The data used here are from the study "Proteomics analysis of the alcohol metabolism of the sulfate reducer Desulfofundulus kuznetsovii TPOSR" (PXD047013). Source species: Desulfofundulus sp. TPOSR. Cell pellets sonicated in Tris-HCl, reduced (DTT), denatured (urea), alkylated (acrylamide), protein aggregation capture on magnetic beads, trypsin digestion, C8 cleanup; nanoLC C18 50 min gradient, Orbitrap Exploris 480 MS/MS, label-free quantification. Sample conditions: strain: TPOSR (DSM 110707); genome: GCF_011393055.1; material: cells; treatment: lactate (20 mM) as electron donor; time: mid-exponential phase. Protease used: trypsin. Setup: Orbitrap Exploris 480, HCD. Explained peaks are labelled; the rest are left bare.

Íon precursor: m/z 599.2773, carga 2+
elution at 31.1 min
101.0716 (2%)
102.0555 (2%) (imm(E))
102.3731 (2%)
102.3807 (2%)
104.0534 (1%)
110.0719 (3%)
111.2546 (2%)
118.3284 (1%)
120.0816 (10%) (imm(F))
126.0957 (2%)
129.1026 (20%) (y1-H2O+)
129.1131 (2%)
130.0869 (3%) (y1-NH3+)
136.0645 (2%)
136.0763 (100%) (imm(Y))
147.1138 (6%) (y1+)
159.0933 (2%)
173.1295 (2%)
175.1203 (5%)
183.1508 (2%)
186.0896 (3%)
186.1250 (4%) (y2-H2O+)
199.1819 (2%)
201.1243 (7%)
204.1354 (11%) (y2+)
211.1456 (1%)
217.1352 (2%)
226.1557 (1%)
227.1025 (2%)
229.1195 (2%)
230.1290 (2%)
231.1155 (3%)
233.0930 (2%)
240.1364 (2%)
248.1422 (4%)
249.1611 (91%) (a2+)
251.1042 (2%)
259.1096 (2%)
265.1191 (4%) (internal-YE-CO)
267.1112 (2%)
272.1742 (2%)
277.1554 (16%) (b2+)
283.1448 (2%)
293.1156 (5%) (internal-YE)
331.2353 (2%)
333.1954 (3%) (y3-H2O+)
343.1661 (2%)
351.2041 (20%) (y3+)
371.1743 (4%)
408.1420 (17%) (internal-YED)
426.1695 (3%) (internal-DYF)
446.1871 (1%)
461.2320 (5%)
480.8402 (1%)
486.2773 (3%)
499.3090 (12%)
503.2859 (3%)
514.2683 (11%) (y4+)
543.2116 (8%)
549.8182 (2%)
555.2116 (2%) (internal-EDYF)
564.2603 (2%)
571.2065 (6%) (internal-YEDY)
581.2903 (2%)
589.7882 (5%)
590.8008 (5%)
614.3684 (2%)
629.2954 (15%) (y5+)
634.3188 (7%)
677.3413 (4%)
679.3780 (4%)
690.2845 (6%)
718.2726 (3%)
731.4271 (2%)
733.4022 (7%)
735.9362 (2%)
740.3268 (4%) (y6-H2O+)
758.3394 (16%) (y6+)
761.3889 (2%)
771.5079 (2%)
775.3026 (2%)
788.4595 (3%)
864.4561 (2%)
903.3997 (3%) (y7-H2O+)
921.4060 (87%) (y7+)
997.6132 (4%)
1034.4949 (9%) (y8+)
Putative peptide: YIYEDYFGK
Confidence: 99%
Theoretical neutral mass: 1196.5390 Da | Precursor error: +0.9 ppm | Explained intensity: 72% | Cleavages seen: 8 of 8 | Residues the ladder does not order: none